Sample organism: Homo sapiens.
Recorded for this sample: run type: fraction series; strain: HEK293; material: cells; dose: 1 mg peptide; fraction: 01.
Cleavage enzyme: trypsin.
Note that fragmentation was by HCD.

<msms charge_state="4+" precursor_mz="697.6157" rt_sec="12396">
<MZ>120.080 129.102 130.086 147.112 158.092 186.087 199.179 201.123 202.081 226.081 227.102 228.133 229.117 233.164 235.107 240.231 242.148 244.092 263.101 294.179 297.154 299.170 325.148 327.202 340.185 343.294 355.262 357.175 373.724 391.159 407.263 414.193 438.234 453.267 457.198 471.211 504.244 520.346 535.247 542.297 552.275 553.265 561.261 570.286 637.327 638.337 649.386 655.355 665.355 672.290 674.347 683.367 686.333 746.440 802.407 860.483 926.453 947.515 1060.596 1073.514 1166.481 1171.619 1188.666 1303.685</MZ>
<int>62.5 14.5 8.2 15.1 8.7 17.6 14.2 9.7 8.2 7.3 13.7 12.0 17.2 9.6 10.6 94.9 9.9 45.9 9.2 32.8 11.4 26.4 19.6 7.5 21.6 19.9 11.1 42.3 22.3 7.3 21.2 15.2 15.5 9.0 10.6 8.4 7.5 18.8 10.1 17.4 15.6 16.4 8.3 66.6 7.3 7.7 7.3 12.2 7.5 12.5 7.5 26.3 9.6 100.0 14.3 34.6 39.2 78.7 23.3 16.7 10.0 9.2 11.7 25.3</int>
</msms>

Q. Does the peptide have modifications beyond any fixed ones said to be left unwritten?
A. Modifications to report: none.

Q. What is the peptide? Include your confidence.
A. {"LDQGGVIQDFINALDQLSNPELLFK": "99%"}

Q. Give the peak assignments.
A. 147.11 y1+ +K; 294.18 y2+ +F; 407.26 y3+ +L; 520.35 y4+ +L; 649.39 y5+ +E; 746.44 y6+ +P; 373.72 y6++; 860.48 y7+ +N; 947.52 y8+ +S; 1060.60 y9+ +L; 1188.67 y10+ +Q; 1303.69 y11+ +D; 229.12 b2+ +LD; 357.18 b3+ +Q; 414.19 b4+ +G; 570.29 b6+ +GV; 683.37 b7+ +I; 926.45 b9+ +QD; 1073.51 b10+ +F; 129.10 y1-H2O+; 130.09 y1-NH3+; 1171.62 y10-NH3+; 552.28 b6-H2O+; 665.36 b7-H2O+; 201.12 a2+; 158.09 internal QG-CO; 186.09 internal QG; 202.08 internal SN; 227.10 internal PE; 228.13 internal IN; 235.11 internal DF-CO; 242.15 internal IQ; 244.09 internal DQ; 263.10 internal DF; 299.17 internal INA; 327.20 internal GGVI; 340.19 internal PEL; 391.16 internal QDF; 453.27 internal PELL; 504.24 internal IQDF; 120.08 Imm-F

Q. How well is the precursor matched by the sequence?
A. Computed m/z 697.6195, giving -5.5 ppm error.